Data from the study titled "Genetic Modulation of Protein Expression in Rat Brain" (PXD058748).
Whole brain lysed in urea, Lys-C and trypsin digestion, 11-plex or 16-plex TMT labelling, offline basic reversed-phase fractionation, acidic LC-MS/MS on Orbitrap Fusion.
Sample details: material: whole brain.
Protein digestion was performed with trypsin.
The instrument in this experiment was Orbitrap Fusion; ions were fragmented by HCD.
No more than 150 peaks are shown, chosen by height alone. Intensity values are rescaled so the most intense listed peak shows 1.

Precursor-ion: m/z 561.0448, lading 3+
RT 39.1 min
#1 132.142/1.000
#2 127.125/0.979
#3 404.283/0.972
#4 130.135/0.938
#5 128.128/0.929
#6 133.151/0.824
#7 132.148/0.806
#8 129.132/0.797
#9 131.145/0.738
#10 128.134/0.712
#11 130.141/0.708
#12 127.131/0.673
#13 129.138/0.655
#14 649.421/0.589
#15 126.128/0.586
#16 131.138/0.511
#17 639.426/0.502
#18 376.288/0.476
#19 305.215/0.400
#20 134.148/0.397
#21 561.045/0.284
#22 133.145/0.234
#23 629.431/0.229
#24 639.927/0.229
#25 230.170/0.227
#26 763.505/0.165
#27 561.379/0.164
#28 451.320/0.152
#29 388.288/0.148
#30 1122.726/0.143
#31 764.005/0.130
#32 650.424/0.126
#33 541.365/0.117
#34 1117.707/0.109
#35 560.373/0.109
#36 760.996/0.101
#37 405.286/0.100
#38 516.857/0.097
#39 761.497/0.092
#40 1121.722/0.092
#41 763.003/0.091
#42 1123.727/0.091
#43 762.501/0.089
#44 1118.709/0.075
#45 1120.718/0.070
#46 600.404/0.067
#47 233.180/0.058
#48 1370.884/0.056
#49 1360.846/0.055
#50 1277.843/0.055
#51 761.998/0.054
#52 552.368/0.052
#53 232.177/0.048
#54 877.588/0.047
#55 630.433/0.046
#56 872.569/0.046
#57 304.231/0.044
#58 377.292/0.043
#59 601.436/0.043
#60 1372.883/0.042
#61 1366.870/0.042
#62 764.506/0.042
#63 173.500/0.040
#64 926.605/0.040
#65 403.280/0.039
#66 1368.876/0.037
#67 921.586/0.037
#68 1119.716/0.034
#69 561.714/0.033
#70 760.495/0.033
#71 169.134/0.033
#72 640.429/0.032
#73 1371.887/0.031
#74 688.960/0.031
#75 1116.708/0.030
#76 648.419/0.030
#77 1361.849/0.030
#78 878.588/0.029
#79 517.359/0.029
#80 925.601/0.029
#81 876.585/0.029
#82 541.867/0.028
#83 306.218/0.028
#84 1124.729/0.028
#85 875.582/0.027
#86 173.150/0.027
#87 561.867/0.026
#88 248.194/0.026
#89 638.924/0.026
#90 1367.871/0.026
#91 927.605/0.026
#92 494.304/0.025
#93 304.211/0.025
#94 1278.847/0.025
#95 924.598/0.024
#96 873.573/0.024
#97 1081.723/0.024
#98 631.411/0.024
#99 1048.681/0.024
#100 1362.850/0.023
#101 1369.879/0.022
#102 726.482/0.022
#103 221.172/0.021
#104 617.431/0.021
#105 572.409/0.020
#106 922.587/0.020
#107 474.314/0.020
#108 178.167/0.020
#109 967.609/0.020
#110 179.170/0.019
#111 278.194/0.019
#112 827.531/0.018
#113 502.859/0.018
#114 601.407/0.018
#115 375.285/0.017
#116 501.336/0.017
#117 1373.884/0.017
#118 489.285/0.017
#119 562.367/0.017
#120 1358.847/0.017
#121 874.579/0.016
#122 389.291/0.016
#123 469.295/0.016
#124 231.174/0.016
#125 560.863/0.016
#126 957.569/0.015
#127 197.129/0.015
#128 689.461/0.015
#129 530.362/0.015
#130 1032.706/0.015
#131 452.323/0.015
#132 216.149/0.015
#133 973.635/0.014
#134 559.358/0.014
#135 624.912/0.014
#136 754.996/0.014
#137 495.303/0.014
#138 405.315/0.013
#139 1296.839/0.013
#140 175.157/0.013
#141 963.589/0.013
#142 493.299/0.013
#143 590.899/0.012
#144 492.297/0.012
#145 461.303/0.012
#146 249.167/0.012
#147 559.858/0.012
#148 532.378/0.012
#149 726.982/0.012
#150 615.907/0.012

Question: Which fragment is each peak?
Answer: 126.128 tag reporter | 127.125 tag reporter | 127.131 tag reporter | 128.128 tag reporter | 128.134 tag reporter | 129.132 tag reporter | 129.138 tag reporter | 130.135 tag reporter | 130.141 tag reporter | 131.138 tag reporter | 131.145 tag reporter | 132.142 tag reporter | 132.148 tag reporter | 133.145 tag reporter | 133.151 tag reporter | 134.148 tag reporter | 169.134 internal PV-CO | 197.129 internal PV | 305.215 whole tag | 306.218 whole tag isotope | 376.288 a1 | 377.292 a1 isotope | 404.283 b1 | 405.286 b1 isotope | 451.320 y1 | 452.323 y1 isotope | 501.336 b2 | 516.857 b4++ | 517.359 b4++ isotope | 530.362 internal K[+304.2071]P | 532.378 internal VK[+304.2071] | 541.365 y4++ | 541.867 y4++ isotope | 552.368 y2 | 561.045 prec+++ | 561.379 prec+++ isotope | 561.714 prec+++ 2nd isotope | 572.409 a3 | 590.899 y5++ | 600.404 b3 | 601.407 b3 isotope | 615.907 b6++ | 629.431 internal PVK[+304.2071] | 630.433 internal PVK[+304.2071] isotope | 631.411 y3-H2O | 639.426 y6++ | 639.927 y6++ isotope | 640.429 y6++ 2nd isotope | 649.421 y3 | 650.424 y3 isotope | 726.482 internal PVK[+304.2071]P | 827.531 internal PVK[+304.2071]PT | 1032.706 b4 | 1081.723 y4 | 1277.843 y6 | 1278.847 y6 isotope

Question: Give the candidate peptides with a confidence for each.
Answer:
1. [+304.2071]-VPVK[+304.2071]PTK[+304.2071] [secure]